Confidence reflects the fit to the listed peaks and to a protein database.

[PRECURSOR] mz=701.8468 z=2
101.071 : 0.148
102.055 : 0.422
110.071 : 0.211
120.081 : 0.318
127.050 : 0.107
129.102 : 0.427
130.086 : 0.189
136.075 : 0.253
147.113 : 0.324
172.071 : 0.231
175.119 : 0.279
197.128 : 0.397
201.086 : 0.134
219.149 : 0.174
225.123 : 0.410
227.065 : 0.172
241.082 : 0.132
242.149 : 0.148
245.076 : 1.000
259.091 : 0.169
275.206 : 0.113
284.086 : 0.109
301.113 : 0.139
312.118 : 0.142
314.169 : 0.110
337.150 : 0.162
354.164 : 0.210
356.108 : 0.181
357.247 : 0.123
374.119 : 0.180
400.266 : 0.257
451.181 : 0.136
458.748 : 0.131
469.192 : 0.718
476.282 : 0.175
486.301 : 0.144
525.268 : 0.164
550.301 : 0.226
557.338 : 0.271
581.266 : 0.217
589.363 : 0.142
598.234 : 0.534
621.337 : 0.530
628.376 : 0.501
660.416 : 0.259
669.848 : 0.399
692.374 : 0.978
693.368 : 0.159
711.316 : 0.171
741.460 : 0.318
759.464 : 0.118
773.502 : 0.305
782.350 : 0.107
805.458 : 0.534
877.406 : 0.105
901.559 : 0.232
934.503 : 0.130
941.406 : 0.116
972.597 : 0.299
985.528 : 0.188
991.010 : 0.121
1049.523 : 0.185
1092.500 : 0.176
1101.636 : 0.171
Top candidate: [Gln->pyro-Glu]-QLEDELAAM[Oxidation]QKK, near certain, 99%
Mods: cyclisation to pyroglutamate on the N-terminus and oxidation on M9
Elemental formula: C59H99N15O22S
Precursor error: -1.4 ppm
Bonds covered: 9 of 11
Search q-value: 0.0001
Taxon: Homo sapiens
Measured neutral mass: 1401.679 Da
Peak identities: 692.374: y6; 469.192: b4; 805.458: y7; 598.234: b5; 621.337: y5; 628.376: y6-CH4SO; 129.102: y1-H2O; 102.055: imm(E); 225.123: b2; 669.848: precursor-CH4SO^2+; 197.128: a2; 147.113: y1; 741.460: y7-CH4SO; 557.338: y5-CH4SO; 550.301: y4; 354.164: b3; 130.086: y1-NH3; 985.528: y9-CH4SO; 1049.523: y9; 356.108: int. EDE-H2O; 374.119: int. EDE; 711.316: b6; 525.268: y9^2+; 101.071: imm(Q); 486.301: y4-CH4SO; 451.181: b4-H2O; 458.748: y8-H2O^2+; 934.503: y8; 275.206: y2; 314.169: int. ELA; 782.350: b7

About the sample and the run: The sample was obtained from Homo sapiens. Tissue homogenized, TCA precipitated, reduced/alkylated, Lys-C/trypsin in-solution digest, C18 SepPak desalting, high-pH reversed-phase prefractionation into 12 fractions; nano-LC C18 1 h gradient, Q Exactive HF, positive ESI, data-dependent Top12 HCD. Experimental condition: material: right atrium biopsy; clinical group: mitral valve regurgitation; fraction: 2. enzyme=trypsin. Fragmentation = HCD.